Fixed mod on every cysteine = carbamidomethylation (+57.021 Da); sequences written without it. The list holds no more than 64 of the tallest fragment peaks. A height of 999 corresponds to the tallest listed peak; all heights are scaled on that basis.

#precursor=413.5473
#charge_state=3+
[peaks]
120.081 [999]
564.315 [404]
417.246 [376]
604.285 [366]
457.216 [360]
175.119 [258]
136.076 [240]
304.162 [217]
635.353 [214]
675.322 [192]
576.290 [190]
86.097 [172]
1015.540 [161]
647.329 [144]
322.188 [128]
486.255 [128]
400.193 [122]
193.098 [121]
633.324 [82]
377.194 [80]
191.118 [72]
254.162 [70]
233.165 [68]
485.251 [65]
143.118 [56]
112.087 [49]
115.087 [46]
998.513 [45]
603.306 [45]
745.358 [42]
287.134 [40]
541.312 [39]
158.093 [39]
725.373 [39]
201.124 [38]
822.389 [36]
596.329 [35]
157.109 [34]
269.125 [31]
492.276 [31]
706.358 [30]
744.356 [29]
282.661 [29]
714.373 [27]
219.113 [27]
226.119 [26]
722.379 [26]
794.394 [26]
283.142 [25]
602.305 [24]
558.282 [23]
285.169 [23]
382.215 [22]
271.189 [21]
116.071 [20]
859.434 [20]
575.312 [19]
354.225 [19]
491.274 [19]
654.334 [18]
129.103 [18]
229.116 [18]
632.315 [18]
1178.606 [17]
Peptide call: RQDGFAFIER
Confidence: very strong
Chemical formula: C55H83N17O16 | Precursor mass error: -0.2 ppm | Cleavages seen: 8 of 9 | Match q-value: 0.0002 | Neutral mass: 1237.620 Da | Residues whose order the peaks leave open: R1-Q2
Assignments:
* 86.097 = imm(L/I)
* 112.087 = imm(R-NH3)
* 120.081 = imm(F)
* 157.109 = y1-H2O
* 158.093 = y1-NH3
* 175.119 = y1
* 191.118 = internal FA-CO
* 219.113 = internal FA
* 282.661 = y4 2+
* 285.169 = b2
* 287.134 = y2-NH3
* 304.162 = y2
* 400.193 = b3
* 417.246 = y3
* 457.216 = b4
* 564.315 = y4
* 576.290 = a5
* 604.285 = b5
* 635.353 = y5
* 647.329 = a6
* 675.322 = b6
* 794.394 = a7
* 822.389 = b7

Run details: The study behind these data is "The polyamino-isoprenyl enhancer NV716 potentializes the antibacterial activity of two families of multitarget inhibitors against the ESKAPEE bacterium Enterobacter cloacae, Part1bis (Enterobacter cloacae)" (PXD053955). This sample is of Enterobacter cloacae origin. Conditions of this sample: strain: ATCC 23355; material: cell lysate; extract: streptavidin enrichment of click-labelled proteins. Enzyme: trypsin. MS used: Q Exactive Plus. Multiply charged fragments may be listed at their singly charged m/z, since the data were charge-deconvoluted.